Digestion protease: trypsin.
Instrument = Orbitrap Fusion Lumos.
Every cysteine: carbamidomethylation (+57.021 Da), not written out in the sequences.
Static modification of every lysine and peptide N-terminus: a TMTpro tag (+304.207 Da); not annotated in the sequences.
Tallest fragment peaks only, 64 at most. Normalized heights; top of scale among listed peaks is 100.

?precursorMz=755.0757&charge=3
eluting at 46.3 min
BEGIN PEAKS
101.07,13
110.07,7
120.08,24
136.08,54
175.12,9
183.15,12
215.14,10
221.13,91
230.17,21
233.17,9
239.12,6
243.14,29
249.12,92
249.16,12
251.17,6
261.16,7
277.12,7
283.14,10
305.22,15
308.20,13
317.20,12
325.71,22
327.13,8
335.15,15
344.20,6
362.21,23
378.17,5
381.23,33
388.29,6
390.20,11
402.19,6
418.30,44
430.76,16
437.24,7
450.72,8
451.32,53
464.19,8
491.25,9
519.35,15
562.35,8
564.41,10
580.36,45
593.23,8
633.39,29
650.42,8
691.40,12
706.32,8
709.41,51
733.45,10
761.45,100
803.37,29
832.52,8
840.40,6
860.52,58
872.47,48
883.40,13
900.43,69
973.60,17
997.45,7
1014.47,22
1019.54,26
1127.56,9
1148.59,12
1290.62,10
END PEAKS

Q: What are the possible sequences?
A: ITNQVIYLNPPIEECR (0.99)

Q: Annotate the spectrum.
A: 761.45 b4; 900.43 y7; 860.52 b5; 136.08 imm. Y; 418.30 b1; 803.37 y6; 633.39 b3; 1014.47 y8; 973.60 b6; 335.15 y2; 519.35 b2; 305.22 whole tag; 883.40 y7-NH3; 308.20 internal PPI; 101.07 imm. Q; 733.45 a4; 1290.62 y10; 175.12 y1; 1127.56 y9; 706.32 y5; 450.72 y7(2+); 832.52 a5; 464.19 y3; 437.24 internal PPIE; 997.45 y8-NH3; 402.19 y6(2+)

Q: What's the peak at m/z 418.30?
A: m/z 418.30 = b1; the first residue (I), charge 1+.

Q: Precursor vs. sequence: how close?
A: The m/z should be 755.0740 in theory, so the error is +2.2 ppm.

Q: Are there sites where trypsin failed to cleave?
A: Zero missed sites.

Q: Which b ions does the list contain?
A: b1, b2, b3, b4, b5 and b6.